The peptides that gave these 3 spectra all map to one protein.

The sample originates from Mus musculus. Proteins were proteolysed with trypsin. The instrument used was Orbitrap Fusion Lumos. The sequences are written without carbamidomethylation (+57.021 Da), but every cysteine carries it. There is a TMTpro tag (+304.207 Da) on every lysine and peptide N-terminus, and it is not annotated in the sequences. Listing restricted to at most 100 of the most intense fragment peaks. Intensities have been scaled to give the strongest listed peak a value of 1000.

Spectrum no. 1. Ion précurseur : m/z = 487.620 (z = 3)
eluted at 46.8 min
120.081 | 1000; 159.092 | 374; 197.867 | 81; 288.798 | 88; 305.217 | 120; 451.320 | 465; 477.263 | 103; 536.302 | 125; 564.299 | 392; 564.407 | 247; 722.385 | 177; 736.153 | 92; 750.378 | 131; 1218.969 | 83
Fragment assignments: 451.320 y(1); 564.407 y(2); 477.263 b(2); 564.299 b(3); 750.378 b(4); 536.302 a(3); 722.385 a(4); 120.081 imm F; 159.092 imm W; 305.217 tag ion
Peptide matches: {"DGSWFLK": 0.99}

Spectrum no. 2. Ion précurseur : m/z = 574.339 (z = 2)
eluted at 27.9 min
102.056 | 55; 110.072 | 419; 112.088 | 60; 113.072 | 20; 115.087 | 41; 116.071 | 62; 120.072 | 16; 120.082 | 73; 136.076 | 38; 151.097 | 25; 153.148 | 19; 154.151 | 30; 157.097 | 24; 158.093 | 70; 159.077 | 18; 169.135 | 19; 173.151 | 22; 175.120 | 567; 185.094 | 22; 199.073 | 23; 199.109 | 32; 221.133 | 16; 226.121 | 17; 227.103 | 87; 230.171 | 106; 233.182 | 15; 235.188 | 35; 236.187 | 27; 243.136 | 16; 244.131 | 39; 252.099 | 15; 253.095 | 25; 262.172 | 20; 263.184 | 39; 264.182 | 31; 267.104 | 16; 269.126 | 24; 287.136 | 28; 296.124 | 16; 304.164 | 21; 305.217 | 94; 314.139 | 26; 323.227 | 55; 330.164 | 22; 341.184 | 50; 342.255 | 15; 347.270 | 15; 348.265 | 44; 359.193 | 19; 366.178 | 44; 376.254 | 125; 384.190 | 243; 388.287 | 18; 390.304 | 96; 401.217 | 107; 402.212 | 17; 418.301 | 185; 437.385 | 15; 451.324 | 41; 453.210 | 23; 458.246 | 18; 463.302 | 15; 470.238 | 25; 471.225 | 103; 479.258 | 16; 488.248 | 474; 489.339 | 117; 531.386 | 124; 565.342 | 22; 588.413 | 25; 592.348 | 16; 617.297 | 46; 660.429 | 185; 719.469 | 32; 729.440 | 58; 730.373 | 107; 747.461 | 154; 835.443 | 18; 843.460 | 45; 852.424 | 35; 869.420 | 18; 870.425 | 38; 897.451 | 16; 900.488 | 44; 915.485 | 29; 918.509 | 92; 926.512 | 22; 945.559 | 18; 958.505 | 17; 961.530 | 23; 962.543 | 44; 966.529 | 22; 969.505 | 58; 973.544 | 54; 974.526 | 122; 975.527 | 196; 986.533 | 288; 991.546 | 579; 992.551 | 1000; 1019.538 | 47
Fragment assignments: 175.120 y(1); 304.164 y(2); 401.217 y(3); 488.248 y(4); 617.297 y(5); 730.373 y(6); 418.301 b(1); 531.386 b(2); 660.429 b(3); 747.461 b(4); 158.093 y(1)-NH3; 287.136 y(2)-NH3; 384.190 y(3)-NH3; 470.238 y(4)-H2O; 471.225 y(4)-NH3; 390.304 a(1); 719.469 a(4); 296.124 internal-ESP-H2O; 314.139 internal-ESP; 102.056 imm E; 112.088 imm R-NH3; 305.217 tag ion
Peptide matches: {"IIESPER": 0.99}

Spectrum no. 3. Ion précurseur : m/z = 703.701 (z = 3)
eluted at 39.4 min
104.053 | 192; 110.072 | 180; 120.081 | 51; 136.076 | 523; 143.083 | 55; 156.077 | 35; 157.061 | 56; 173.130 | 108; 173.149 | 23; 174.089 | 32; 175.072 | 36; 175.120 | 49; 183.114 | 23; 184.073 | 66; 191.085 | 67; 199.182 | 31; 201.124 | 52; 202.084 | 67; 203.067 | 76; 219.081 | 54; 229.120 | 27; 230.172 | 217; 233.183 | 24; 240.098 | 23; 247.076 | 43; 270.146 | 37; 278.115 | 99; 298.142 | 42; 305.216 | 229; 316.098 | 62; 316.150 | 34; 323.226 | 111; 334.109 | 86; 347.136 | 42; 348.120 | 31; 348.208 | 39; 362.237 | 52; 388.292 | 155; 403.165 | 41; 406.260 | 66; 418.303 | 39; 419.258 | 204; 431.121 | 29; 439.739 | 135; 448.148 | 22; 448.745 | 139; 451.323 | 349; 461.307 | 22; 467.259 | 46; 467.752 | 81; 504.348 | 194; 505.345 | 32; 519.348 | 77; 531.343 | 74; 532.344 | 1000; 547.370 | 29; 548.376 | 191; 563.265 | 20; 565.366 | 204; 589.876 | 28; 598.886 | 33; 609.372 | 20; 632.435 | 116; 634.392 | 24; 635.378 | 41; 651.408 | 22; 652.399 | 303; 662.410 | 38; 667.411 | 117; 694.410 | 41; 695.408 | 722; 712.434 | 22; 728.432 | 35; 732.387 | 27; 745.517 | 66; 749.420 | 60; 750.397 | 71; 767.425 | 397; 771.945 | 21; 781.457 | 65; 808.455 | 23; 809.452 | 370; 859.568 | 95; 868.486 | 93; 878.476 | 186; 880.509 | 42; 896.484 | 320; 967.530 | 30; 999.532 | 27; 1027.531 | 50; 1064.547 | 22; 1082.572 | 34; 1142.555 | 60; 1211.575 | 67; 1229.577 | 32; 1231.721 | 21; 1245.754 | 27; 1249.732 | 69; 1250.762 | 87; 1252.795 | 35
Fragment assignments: 451.323 y(1); 565.366 y(2); 652.399 y(3); 767.425 y(4); 880.509 y(5); 1082.572 y(7); 362.237 b(1); 419.258 b(2); 532.344 b(3); 695.408 b(4); 809.452 b(5); 896.484 b(6); 1027.531 b(7); 1142.555 b(8); 1229.577 b(9); 634.392 y(3)-H2O; 635.378 y(3)-NH3; 749.420 y(4)-H2O; 750.397 y(4)-NH3; 878.476 b(6)-H2O; 1211.575 b(9)-H2O; 504.348 a(3); 667.411 a(4); 781.457 a(5); 868.486 a(6); 999.532 a(7); 173.130 internal-SL-CO; 174.089 internal-NS-CO; 175.072 internal-DS-CO; 183.114 internal-SL-H2O; 184.073 internal-NS-H2O; 191.085 internal-SM-CO; 201.124 internal-SL; 202.084 internal-NS; 203.067 internal-DS; 219.081 internal-SM; 229.120 internal-LD; 247.076 internal-MD; 278.115 internal-YN; 298.142 internal-DSL-H2O; 316.098 internal-SMD-H2O; 316.150 internal-DSL; 334.109 internal-SMD; 104.053 imm M; 136.076 imm Y; 305.216 tag ion
Peptide matches: {"GGLYNSMDSLDSNK": 0.99}

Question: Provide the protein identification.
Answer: Disks large-associated protein 2 (Dlgap2, Q8BJ42).

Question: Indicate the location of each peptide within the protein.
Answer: GGLYNSMDSLDSNK (662-675), DGSWFLK (871-877), IIESPER (980-986).

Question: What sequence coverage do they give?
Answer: 28 of 1059 residues, which is 3%.